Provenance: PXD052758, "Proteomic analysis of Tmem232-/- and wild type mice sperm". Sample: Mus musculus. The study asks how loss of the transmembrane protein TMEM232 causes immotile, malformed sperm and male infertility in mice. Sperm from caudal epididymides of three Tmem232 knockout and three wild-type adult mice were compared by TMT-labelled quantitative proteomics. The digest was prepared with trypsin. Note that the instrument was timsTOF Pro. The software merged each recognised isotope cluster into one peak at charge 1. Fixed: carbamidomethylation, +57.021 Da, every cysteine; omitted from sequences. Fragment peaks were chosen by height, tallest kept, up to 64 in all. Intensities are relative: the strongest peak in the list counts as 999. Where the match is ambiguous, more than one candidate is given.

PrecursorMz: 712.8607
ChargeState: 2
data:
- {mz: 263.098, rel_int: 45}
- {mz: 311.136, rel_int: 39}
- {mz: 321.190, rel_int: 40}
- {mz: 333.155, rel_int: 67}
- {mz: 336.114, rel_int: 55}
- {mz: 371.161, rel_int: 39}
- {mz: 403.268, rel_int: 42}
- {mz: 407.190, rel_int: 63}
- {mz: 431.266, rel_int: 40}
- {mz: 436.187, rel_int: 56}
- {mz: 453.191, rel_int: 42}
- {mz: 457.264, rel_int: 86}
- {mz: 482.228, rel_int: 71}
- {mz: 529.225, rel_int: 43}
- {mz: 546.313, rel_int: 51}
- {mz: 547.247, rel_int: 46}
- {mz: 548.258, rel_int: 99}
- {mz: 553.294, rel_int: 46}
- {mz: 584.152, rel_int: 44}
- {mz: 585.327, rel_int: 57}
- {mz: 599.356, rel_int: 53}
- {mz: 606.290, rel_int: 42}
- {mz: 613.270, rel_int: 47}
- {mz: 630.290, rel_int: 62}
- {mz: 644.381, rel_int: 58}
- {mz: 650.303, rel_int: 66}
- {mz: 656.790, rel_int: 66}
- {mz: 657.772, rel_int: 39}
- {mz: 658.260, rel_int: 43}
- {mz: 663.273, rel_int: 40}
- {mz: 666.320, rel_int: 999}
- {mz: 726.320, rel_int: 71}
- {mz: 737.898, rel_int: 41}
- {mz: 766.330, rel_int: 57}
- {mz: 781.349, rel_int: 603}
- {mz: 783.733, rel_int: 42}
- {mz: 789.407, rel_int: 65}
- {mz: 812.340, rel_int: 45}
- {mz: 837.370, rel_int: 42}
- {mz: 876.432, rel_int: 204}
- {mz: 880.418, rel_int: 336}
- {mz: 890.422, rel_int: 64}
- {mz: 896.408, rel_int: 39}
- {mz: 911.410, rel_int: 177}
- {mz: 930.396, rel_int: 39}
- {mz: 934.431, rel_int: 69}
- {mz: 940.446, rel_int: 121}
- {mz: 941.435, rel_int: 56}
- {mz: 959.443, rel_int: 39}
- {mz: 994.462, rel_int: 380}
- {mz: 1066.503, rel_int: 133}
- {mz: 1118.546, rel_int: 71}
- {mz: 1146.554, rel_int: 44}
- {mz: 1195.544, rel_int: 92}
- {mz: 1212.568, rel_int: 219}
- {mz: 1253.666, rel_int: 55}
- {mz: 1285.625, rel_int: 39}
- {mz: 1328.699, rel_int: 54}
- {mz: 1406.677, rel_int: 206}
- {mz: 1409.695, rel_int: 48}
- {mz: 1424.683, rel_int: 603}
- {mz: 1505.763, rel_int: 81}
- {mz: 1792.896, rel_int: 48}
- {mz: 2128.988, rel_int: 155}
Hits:
1. LVFANVDPSSGYR, 0.99
Taxon: Mus musculus
Termini: one end was not made by the enzyme
Interpreted peaks: 333.16 FAN internal, 403.27 a4+, 431.27 b4+, 644.38 b6+, 666.32 y6+, 781.35 y7+, 880.42 y8+, 994.46 y9+, 1195.54 y11-NH3+, 1212.57 y11+